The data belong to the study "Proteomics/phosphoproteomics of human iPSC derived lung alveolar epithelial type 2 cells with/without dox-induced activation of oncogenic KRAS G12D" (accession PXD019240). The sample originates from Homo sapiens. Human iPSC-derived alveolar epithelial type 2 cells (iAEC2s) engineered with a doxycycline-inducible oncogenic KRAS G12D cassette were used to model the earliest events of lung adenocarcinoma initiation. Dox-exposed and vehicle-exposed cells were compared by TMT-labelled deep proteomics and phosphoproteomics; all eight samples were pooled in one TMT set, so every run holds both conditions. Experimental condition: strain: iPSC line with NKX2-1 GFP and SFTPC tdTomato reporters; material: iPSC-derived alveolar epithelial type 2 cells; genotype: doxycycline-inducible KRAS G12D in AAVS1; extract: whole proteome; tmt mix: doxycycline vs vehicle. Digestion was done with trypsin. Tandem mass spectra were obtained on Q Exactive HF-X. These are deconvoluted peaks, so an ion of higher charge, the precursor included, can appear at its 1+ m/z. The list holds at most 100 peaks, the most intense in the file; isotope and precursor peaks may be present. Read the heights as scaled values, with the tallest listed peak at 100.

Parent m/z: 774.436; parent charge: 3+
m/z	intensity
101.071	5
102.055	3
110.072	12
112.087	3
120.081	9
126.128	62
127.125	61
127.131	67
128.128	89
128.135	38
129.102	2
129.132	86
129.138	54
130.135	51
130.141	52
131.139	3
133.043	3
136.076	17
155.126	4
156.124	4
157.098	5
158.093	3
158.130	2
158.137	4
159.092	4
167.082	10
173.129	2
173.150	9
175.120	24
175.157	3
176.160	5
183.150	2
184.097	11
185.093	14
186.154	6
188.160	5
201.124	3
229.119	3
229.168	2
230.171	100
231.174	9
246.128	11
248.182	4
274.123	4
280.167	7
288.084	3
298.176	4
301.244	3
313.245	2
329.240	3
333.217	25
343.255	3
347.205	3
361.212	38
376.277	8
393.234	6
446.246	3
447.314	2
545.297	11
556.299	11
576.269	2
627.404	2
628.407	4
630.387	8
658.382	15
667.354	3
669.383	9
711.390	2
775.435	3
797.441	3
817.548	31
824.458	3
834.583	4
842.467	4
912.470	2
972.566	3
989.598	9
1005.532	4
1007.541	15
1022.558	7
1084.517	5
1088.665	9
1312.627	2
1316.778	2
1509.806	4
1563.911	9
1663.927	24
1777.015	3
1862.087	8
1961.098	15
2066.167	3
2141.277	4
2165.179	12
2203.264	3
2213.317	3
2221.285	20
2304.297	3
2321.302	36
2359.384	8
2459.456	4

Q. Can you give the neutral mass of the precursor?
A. M = (m/z − 1.00728) × 3 = 2320.286 Da.

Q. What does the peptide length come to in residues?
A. A total of 16 residues.

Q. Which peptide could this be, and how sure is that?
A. (tmt)-MPSLPSYK(succ)VGDK(tmt)IATR, very likely, 90%

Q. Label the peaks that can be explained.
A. 112.087 [imm R-NH3]; 126.128 [reporter]; 127.125 [reporter]; 127.131 [reporter]; 128.128 [reporter]; 128.135 [reporter]; 129.132 [reporter]; 129.138 [reporter]; 130.135 [reporter]; 130.141 [reporter]; 131.139 [reporter]; 136.076 [imm Y]; 158.093 [y1-NH3]; 175.120 [y1]; 230.171 [cleaved tag]; 231.174 [cleaved tag M+1]; 280.167 [int. PSL-H2O]; 298.176 [int. PSL]; 333.217 [a1]; 347.205 [y3]; 361.212 [b1]; 545.297 [b3]; 576.269 [int. PSYK(succ)]; 630.387 [a4]; 658.382 [b4]; 817.548 [y5]; 824.458 [b6-H2O]; 842.467 [b6]; 972.566 [y7-NH3]; 989.598 [y7]; 1005.532 [b7]; 1088.665 [y8]; 1316.778 [y9]; 1663.927 [y12]; 1777.015 [y13]; 1961.098 [y15]; 2321.302 [prec]

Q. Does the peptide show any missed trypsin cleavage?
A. The peptide has 1, after K12.

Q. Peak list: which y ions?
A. y1, y3, y5, y7, y8, y9, y12, y13 and y15.

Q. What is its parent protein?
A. Transketolase (TKT, P29401), residues 303 to 318.